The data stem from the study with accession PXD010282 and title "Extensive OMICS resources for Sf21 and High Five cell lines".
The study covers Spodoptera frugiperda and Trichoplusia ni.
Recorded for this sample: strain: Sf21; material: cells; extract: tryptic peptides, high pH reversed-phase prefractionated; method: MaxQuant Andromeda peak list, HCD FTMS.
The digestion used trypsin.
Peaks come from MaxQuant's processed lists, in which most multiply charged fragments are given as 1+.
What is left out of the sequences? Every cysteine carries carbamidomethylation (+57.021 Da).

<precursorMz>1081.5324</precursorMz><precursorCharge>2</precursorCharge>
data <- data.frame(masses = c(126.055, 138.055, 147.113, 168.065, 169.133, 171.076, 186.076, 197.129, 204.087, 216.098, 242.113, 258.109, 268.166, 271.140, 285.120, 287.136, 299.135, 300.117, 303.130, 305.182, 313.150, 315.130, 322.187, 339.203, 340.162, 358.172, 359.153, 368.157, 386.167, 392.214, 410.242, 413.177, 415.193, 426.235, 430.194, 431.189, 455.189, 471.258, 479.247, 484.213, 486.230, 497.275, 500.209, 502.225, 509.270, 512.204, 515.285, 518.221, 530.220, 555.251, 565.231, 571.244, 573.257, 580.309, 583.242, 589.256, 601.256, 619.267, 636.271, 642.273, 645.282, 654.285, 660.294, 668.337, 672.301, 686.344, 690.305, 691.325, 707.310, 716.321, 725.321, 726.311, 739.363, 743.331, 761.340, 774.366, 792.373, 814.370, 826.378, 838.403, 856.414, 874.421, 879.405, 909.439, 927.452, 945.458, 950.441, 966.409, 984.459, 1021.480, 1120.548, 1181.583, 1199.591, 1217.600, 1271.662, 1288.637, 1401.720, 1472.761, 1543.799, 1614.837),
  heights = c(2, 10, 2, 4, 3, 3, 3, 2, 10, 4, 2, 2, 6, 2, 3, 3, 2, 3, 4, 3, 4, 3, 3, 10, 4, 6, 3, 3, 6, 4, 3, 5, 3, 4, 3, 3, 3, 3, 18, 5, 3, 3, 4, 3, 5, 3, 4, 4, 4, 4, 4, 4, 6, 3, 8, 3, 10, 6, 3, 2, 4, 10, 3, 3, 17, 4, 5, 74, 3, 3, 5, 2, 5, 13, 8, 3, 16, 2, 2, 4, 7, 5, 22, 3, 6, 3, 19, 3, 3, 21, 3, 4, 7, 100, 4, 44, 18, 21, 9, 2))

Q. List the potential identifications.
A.
- TSSGASGAAALAPVAASTPDSSSAK - 0.99

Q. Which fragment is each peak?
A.
y13+ 1217.600
y7+ 691.325
y14+ 1288.637
y9+ 879.405
y16+ 1472.761
y11+ 1021.480
y10+ 950.441
y15+ 1401.720
y5+ 479.247
y8+ 792.373
b10-H2O+ 743.331
int. APVA 339.203
b8-H2O+ 601.256
y17+ 1543.799
b10+ 761.340
b11-H2O+ 856.414
y13-H2O+ 1199.591
b5-H2O+ 386.167
int. APV 268.166
b8+ 619.267
b12-H2O+ 927.452
b11+ 874.421
b9+ 690.305
y4+ 392.214
int. SGA 216.098
b7-H2O+ 530.220
int. PVAAS 426.235
int. SSGA 303.130
y3+ 305.182
b2-H2O+ 171.076
y12+ 1120.548
b4-H2O+ 315.130
b12+ 945.458
int. ASGA 287.136
int. PV-CO 169.133
int. PDS 300.117
y8-H2O+ 774.366
int. PV 197.129
b3-H2O+ 258.109
y1+ 147.113
int. GAAA 271.140
y18+ 1614.837

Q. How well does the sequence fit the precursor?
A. Using the theoretical m/z of 1081.5322, one obtains an error of +0.2 ppm.

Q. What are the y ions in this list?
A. y1, y3, y4, y5, y7, y8, y9, y10, y11, y12, y13, y14, y15, y16, y17 and y18.

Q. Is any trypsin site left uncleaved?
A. No site was missed.